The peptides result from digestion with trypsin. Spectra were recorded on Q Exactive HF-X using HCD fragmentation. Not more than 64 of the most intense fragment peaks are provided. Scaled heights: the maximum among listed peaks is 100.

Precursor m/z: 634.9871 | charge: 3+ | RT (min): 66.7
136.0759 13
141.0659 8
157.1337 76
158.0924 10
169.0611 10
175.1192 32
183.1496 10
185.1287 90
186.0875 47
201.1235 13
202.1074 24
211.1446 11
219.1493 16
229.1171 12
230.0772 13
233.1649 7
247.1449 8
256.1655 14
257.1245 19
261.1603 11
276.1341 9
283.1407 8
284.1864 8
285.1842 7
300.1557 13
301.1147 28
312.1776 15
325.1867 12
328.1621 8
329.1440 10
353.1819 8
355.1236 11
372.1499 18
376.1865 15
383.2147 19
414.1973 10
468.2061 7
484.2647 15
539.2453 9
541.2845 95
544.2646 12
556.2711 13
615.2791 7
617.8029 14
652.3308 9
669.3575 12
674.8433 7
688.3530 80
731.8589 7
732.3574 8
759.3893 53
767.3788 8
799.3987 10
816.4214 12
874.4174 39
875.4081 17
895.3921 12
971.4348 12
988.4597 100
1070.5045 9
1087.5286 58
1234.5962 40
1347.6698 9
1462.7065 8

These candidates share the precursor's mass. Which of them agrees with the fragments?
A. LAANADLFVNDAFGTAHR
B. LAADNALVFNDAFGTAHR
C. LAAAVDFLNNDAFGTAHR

Final answer: A, LAANADLFVNDAFGTAHR. Count the b and y ions that match: 22 for A, 16 for B and 11 for C.

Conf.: 99%
Assignments: a2 at 157.13 | y1-NH3 at 158.09 | y1 at 175.12 | b2 at 185.13 | int AN at 186.09 | int DL-CO at 201.12 | int FV-CO at 219.15 | int DL at 229.12 | int ND at 230.08 | int LF-CO at 233.16 | int FV at 247.14 | b3 at 256.17 | int AAN at 257.12 | int LF at 261.16 | int AFG at 276.13 | int ADL at 300.16 | int NAD at 301.11 | y2 at 312.18 | int AANA at 328.16 | int VND at 329.14 | b4-NH3 at 353.18 | int ANAD at 372.15 | int DLF at 376.19 | y3 at 383.21 | int NADL at 414.20 | y4 at 484.26 | b6-NH3 at 539.25 | y5 at 541.28 | y10++ at 544.26 | b6 at 556.27 | y11++ at 617.80 | b7-NH3 at 652.33 | b7 at 669.36 | y6 at 688.35 | y13++ at 731.86 | y13++ isotope at 732.36 | y7 at 759.39 | y14++ at 767.38 | b8-NH3 at 799.40 | b8 at 816.42 | y8 at 874.42 | y9-NH3 at 971.43 | y9 at 988.46 | y10-NH3 at 1070.50 | y10 at 1087.53 | y11 at 1234.60 | y12 at 1347.67 | y13 at 1462.71